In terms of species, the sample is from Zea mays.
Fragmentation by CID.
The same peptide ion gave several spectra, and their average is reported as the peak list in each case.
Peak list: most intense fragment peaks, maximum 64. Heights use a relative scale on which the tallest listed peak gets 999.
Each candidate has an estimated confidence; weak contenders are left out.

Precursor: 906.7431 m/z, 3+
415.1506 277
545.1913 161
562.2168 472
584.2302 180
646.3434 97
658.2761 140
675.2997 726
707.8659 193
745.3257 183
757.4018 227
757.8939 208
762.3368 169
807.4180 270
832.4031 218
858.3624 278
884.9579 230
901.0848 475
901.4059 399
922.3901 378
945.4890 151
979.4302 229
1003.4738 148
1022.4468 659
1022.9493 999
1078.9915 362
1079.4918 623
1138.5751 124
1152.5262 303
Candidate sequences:
1) DGNQFISLQQNENPAMWMHGASSR (confidence 0.90)
PTMs: none | Chemical formula: C114H172N36O38S2 | Calculated mass: 2717.2075 Da | Explained intensity: 66% | Residues the ladder does not order: D1-Q4, Q10-W17, M18-R24
Peak identities:
415.1506 277 b4
545.1913 161 b5-NH3
562.2168 472 b5
584.2302 180 ?
646.3434 97 ?
658.2761 140 b6-NH3
675.2997 726 b6
707.8659 193 ?
745.3257 183 y7
757.4018 227 ?
757.8939 208 ?
762.3368 169 b7
807.4180 270 ?
832.4031 218 ?
858.3624 278 y15^2+
884.9579 230 ?
901.0848 475 ?
901.4059 399 ?
922.3901 378 y16^2+
945.4890 151 ?
979.4302 229 ?
1003.4738 148 b9
1022.4468 659 y18^2+
1022.9493 999 y18^2+ isotope
1078.9915 362 y19^2+
1079.4918 623 y19^2+ isotope
1138.5751 124 ?
1152.5262 303 y20^2+